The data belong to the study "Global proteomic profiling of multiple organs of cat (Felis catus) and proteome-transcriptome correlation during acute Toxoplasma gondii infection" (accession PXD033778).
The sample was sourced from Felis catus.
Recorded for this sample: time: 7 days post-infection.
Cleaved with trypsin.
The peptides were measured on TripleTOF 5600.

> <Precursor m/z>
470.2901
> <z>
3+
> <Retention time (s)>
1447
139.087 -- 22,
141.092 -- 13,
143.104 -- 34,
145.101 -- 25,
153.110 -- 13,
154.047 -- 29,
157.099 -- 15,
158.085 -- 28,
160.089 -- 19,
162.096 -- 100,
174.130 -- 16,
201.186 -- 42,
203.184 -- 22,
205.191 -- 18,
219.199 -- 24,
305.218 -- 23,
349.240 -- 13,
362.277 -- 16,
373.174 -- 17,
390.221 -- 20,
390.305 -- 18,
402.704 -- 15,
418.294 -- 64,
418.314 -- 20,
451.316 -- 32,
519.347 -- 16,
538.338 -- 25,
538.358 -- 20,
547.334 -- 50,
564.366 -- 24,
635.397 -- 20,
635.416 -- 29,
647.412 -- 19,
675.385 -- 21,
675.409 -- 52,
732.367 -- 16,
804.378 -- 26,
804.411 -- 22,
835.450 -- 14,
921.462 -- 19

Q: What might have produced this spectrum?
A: [iTRAQ8plex]-LEQVPSK[iTRAQ8plex] (prob. 0.99)

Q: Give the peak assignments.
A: 390.305 a1, 418.294 b1, 451.316 y1, 519.347 a2, 538.358 y2, 547.334 b2, 635.397 y3, 647.412 a3, 675.385 b3

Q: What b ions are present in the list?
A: b1, b2 and b3.

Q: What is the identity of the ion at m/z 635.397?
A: m/z 635.397 = y3; the last 3 residues (PSK), charge 1+.